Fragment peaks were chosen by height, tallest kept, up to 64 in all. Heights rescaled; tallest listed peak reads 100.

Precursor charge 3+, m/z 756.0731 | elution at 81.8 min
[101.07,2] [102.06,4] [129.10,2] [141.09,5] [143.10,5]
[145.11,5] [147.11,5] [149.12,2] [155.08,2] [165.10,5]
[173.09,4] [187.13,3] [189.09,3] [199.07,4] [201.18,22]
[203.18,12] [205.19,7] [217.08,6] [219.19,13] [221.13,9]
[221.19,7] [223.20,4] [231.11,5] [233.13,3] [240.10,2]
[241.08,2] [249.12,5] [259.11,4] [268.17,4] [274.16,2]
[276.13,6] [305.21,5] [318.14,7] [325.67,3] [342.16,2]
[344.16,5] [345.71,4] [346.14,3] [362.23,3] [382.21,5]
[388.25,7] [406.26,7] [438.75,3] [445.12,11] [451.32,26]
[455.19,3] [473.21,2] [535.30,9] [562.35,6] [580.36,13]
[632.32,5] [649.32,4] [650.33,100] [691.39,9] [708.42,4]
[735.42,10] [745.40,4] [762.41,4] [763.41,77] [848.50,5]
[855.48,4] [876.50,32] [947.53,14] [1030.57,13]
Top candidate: [iTRAQ8plex]-TEDLLATFSEFQEK[iTRAQ8plex] (99%)
PTMs: an iTRAQ 8-plex tag on the N-terminus and an iTRAQ 8-plex tag on K14
Theoretical neutral mass: 2265.1990 Da
Precursor error: -0.7 ppm
Order not shown by the fragments: T7-E10
Peaks accounted for:
immonium Q 101.07
immonium E 102.06
int(AT-H2O) 155.08
int(AT) 173.09
int(SE-CO) 189.09
int(SE-H2O) 199.07
int(SE) 217.08
int(TF-CO) 221.13
int(TF-H2O) 231.11
int(TF) 249.12
int(FQ) 276.13
tag ion 305.21
y3-H2O^2 345.71
b1 406.26
y1 451.32
b2 535.30
y2-H2O 562.35
y2 580.36
b3-H2O 632.32
b3 650.33
y3-NH3 691.39
y3 708.42
a4 735.42
b4-H2O 745.40
b4 763.41
a5 848.50
y4 855.48
b5 876.50
b6 947.53
b7-H2O 1030.57

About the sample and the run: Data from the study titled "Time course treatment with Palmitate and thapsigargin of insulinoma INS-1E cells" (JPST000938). Species: Rattus rattus. The sample: material: INS-1E insulinoma cells; strain: INS-1E. Digestion of the proteins employed trypsin. Fragmentation by HCD; spectra measured on LTQ Orbitrap Velos.